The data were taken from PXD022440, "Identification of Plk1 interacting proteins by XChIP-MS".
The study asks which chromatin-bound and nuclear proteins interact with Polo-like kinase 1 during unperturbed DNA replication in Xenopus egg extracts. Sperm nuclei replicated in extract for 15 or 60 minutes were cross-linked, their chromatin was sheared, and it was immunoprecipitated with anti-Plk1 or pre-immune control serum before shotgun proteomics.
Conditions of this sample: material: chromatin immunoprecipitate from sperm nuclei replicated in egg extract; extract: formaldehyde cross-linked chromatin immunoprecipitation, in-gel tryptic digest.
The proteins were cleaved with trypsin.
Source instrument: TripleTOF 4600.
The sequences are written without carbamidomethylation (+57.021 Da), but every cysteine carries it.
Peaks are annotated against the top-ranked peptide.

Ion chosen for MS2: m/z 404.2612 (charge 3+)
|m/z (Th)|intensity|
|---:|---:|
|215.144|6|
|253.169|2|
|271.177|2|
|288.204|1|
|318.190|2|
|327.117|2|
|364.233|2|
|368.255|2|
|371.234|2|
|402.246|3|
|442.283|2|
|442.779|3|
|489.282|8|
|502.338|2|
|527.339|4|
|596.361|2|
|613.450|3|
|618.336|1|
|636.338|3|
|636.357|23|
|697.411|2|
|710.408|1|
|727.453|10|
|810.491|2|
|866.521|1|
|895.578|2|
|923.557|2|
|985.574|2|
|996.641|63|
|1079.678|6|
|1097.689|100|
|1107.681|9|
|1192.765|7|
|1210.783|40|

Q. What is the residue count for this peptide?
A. It contains 10 residues.

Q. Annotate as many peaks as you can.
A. 288.204 is y2; 502.338 is y4; 727.453 is y6; 364.233 is y6^2; 442.283 is y7^2; 996.641 is y8; 1097.689 is y9; 215.144 is b2; 810.491 is b7; 271.177 is y2-NH3; 866.521 is y7-NH3; 1079.678 is y9-H2O

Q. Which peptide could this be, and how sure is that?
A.
1. ITIRPQTILR (99%)

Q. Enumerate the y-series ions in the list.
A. y2, y4, y6, y7, y8 and y9.

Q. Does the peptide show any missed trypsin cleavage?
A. Missed sites: 0.

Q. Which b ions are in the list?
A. b2 and b7.